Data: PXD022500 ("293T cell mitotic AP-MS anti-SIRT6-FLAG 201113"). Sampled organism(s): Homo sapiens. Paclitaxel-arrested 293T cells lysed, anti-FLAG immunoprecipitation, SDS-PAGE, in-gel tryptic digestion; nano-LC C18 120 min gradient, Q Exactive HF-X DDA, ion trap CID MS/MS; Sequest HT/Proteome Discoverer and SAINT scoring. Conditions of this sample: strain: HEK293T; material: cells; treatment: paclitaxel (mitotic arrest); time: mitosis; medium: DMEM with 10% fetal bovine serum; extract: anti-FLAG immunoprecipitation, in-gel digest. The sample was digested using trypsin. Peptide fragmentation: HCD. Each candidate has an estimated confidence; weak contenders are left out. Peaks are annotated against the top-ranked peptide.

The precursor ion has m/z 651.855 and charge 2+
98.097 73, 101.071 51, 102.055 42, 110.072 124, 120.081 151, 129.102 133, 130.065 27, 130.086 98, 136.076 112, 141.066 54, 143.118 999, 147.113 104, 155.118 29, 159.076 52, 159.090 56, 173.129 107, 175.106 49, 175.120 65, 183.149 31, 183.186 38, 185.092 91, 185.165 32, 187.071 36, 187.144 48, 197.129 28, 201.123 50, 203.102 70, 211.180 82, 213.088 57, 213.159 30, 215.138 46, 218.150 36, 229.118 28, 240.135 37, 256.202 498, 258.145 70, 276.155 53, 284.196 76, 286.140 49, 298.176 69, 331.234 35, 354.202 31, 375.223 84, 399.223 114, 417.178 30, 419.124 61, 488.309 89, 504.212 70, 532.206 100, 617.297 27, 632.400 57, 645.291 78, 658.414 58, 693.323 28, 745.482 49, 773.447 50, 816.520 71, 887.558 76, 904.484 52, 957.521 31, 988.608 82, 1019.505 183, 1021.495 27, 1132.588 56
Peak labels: 147.11 is y1+ +K, 276.16 is y2+ +E, 375.22 is y3+ +V, 488.31 is y4+ +I, 658.41 is y6+ +GI, 773.45 is y7+ +D, 904.48 is y8+ +M, 1019.51 is y9+ +D, 1132.59 is y10+ +L, 284.20 is b2+ +[Carbamidomethyl]-LL, 399.22 is b3+ +D, 645.29 is b5+ +MD, 129.10 is y1-H2O+, 130.09 is y1-NH3+, 258.15 is y2-H2O+, 143.12 is a1+, 256.20 is a2+, 617.30 is a5+, 185.17 is int(IV-CO), 201.12 is int(LD-CO), 213.16 is int(IV), 229.12 is int(LD), 286.14 is int(DGI), 417.18 is int(MDGI), 419.12 is int(DMDG), 102.06 is immonium E
Possible sequences:
1. [Carbamidomethyl]-LLDMDGIIVEK: 90%
Molecular formula: C57H99N13O19S
Calculated monoisotopic mass: 1301.6901 Da
Matched intensity: 58%
Backbone bonds with an ion: 9 of 10
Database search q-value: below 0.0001
From protein: Eukaryotic translation initiation factor 3 subunit A (EIF3A, Q14152)
Residues: 341-351
Neutral mass: 1301.695 Da
Stretches of unproven order: G6-I7